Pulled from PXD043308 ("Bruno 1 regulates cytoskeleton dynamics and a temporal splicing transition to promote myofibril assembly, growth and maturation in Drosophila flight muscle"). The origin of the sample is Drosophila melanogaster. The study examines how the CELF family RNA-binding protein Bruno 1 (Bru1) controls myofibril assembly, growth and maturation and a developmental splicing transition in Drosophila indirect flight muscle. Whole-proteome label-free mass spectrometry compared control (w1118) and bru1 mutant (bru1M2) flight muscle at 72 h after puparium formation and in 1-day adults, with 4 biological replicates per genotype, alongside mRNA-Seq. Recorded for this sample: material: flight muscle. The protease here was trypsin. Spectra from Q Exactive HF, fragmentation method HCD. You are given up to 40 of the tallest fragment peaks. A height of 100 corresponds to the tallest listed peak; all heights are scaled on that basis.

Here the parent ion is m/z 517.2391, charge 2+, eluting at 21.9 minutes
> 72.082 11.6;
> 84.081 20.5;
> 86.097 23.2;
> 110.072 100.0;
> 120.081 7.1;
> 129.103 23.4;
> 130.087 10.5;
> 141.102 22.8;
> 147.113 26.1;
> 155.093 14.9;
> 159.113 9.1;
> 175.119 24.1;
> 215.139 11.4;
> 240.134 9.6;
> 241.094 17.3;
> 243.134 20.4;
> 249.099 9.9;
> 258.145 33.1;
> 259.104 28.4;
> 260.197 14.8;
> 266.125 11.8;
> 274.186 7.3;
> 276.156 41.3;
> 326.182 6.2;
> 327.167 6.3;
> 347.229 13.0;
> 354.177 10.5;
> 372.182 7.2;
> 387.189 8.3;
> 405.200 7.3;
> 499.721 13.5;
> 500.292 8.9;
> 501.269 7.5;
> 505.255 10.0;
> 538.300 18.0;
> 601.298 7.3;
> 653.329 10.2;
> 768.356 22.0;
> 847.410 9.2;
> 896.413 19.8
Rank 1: HQDDYTVR (prob. 99%)
Elemental formula: C43H64N14O16
Theoretical neutral mass: 1032.4625 Da
Intensity explained: 35%
Stretches of unproven order: Y5-T6
Interpreted peaks: 72.082 [V immonium] | 110.072 [H immonium] | 175.119 [y1] | 249.099 [b2-NH3] | 266.125 [b2] | 274.186 [y2] | 327.167 [y5 2+] | 538.300 [y4] | 653.329 [y5] | 768.356 [y6] | 896.413 [y7]